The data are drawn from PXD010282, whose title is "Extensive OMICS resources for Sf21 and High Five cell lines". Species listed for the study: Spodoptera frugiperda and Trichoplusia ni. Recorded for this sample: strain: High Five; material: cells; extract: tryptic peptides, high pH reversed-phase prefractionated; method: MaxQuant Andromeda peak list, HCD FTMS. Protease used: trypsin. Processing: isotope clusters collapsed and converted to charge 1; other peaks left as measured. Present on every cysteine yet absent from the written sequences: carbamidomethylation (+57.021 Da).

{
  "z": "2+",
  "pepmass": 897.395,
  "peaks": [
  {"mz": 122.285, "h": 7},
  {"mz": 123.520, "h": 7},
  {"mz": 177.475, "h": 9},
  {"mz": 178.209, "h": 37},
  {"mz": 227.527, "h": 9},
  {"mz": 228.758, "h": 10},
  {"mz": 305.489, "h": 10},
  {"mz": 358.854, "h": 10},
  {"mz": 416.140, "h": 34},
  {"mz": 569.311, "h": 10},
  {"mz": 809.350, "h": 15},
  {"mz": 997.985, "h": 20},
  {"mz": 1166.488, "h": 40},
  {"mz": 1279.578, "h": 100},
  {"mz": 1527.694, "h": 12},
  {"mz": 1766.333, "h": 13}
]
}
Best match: NEDGVLEEVCQQMSR (prob. 90%)
Formula: C70H116N22O29S2
Share of listed intensity explained: 55%
Protein's organism: Trichoplusia ni
Precursor neutral mass: 1792.775 Da
Order taken from the database: N1-G4, E7-V9, C10-R15
Explained peaks:
1279.578  y10
1166.488  y9
416.140  b4
809.350  y6